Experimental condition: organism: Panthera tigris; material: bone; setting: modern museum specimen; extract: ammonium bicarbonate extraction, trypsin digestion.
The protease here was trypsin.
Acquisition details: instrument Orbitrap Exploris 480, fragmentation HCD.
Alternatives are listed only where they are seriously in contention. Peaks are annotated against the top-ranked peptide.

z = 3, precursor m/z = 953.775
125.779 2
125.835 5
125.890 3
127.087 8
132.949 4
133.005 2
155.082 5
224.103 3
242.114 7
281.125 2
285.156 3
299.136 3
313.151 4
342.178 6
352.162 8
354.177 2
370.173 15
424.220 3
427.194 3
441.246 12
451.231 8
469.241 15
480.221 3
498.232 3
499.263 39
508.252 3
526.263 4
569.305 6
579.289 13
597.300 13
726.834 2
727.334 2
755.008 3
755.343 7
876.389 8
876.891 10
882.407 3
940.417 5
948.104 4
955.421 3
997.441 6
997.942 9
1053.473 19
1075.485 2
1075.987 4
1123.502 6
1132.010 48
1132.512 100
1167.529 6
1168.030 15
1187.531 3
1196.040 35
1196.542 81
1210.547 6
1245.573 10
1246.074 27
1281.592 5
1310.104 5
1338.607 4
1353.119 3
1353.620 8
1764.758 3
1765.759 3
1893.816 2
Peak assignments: 499.26 y5, 882.41 y9, 1053.47 y11 +GN, 726.83 y15²⁺, 876.39 y18²⁺ +P(+15.99)GE, 940.42 y20²⁺ +GA, 997.44 y21²⁺ +N, 1075.49 y23²⁺ +GV, 1132.01 y24²⁺ +P(+15.99), 1167.53 y25²⁺ +A, 1196.04 y26²⁺ +G, 1245.57 y27²⁺ +V, 1353.12 y30²⁺ +SGA, 155.08 b2 +GP, 242.11 b3 +S, 299.14 b4 +G, 370.17 b5 +A, 469.24 b6 +V, 526.26 b7 +G, 597.30 b8 +A, 1187.53 y26-NH3²⁺, 224.10 b3-H2O, 281.13 b4-H2O, 352.16 b5-H2O, 451.23 b6-H2O, 508.25 b7-H2O, 579.29 b8-H2O, 127.09 a2, 342.18 a5, 441.25 a6, 569.31 a8, 948.10 precursor-NH3³⁺, 285.16 internal GAVG, 313.15 internal PSGA, 727.33 y15²⁺+i, 876.89 y18²⁺+i, 997.94 y21²⁺+i, 1075.99 y23²⁺+i, 1132.51 y24²⁺+i, 1168.03 y25²⁺+i, 1196.54 y26²⁺+i, 1246.07 y27²⁺+i, 1353.62 y30²⁺+i
Sequence: GPSGAVGAP(+15.99)GVNGAP(+15.99)GEAGRDGNPGNDGPP(+15.99)GR
Confidence in the match: 70%